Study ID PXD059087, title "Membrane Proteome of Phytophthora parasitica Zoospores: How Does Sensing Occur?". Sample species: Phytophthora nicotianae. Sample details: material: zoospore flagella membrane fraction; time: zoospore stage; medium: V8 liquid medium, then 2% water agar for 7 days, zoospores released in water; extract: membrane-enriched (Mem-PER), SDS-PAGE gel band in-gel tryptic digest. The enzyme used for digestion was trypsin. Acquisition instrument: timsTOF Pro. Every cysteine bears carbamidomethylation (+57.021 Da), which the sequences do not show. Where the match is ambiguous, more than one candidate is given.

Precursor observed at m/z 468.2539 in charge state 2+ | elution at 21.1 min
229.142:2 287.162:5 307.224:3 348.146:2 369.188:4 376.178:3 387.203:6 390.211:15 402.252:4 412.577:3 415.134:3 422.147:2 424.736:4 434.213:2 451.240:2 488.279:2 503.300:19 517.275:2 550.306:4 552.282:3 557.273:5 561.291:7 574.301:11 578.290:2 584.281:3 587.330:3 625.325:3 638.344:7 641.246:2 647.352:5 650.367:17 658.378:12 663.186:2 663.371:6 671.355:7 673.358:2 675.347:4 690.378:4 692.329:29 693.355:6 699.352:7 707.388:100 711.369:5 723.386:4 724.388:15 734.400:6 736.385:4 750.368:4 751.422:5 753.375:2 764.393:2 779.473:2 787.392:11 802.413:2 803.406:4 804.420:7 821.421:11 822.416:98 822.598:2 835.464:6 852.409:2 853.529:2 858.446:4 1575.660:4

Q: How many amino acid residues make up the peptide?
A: A total of 8 residues.

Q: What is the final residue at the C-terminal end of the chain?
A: Arginine, i.e. R.

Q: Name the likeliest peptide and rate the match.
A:
- LN[+0.9840]GFLTNR (99%)

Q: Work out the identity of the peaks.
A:
m/z 390.211: y(3)
m/z 503.300: y(4)
m/z 650.367: y(5)
m/z 707.388: y(6)
m/z 822.416: y(7)
m/z 647.352: b(6)

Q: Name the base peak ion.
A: The annotation at m/z 707.388 is y(6), which stands for the last 6 residues (GFLTNR), charge 1+.